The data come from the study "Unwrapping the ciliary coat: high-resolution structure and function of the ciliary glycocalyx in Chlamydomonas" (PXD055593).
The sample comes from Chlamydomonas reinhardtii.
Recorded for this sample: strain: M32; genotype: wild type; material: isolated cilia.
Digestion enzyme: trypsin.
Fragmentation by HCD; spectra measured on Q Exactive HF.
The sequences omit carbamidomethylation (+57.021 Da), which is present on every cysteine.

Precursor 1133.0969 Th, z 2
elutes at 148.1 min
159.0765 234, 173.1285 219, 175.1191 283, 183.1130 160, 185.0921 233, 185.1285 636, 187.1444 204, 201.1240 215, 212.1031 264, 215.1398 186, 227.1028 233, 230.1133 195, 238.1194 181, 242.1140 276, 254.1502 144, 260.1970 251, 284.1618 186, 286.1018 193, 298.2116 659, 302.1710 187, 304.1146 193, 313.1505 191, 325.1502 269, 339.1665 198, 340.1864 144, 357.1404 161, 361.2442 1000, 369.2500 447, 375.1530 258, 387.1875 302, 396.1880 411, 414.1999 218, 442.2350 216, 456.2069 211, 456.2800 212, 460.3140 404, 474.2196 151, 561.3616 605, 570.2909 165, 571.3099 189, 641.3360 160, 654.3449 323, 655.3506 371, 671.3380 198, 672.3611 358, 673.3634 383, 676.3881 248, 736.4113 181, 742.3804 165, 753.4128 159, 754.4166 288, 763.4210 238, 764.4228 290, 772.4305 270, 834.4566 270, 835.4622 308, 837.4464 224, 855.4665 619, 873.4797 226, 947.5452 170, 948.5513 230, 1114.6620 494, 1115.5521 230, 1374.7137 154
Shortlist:
#1 ASATTVTGTTNEALLASDTVTLK, high
Formula: C95H165N25O38; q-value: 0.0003; Measured neutral mass: 2264.179 Da; Peptide ends: one end was not made by the enzyme
Peak labels: y3 361.2442; internal ALL 298.2116; y5 561.3616; internal ALLA 369.2500; y4 460.3140; internal LASD 387.1875; y8 834.4566; b3-H2O 212.1031; internal ASDT 375.1530; y2 260.1970; y6 676.3881; y7 763.4210; b2 159.0765; b5-H2O 414.1999; b8-H2O 671.3380; b3 230.1133; internal SDT 304.1146; internal SDT-H2O 286.1018; b4-H2O 313.1505; internal TTV 302.1710; internal TTV-H2O 284.1618; y9 947.5452